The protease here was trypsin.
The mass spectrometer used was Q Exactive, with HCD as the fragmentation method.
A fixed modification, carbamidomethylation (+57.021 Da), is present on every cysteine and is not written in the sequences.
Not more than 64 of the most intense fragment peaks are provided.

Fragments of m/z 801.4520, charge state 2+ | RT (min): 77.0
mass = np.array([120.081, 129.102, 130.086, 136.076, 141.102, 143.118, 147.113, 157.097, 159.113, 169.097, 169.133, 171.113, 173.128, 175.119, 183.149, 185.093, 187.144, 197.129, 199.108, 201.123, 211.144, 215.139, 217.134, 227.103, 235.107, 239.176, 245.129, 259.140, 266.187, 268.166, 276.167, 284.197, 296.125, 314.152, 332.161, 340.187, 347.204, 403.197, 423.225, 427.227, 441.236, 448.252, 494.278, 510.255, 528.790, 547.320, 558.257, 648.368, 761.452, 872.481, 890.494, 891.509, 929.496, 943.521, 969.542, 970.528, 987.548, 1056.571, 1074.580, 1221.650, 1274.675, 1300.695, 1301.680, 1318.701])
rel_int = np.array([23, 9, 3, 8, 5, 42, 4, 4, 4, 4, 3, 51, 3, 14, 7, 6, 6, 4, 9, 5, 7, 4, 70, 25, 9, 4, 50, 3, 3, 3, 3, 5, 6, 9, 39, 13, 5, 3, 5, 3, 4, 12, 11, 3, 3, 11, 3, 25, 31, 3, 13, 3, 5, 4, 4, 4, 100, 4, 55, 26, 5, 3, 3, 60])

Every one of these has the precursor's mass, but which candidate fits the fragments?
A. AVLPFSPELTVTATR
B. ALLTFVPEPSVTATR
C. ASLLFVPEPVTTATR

Pick A, AVLPFSPELTVTATR. b and y ions matched to peaks: 15 for A, 7 for B and 5 for C.

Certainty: 99%
Fragment ions: imm F (120.081); a2 (143.118); internal SP-CO (157.097); b2 (171.113); internal TV-CO (173.128); y1 (175.119); internal LP-CO (183.149); internal SP (185.093); internal LT-CO (187.144); internal LT-H2O (197.129); internal PE-CO (199.108); internal TV (201.123); internal LP (211.144); internal LT (215.139); internal PF-CO (217.134); internal PE (227.103); internal FS (235.107); internal PF (245.129); y2-NH3 (259.140); b3-H2O (266.187); y2 (276.167); b3 (284.197); internal PFS-H2O (314.152); internal PFS (332.161); internal PEL (340.187); y3 (347.204); internal PELT (441.236); y4 (448.252); y9 2+ (494.278); y10-H2O 2+ (528.790); y5 (547.320); internal PFSPE (558.257); y6 (648.368); y7 (761.452); y8-H2O (872.481); y8 (890.494); y9-H2O (969.542); y9-NH3 (970.528); y9 (987.548); y10-H2O (1056.571); y10 (1074.580); y11 (1221.650); y12-H2O (1300.695); y12-NH3 (1301.680); y12 (1318.701)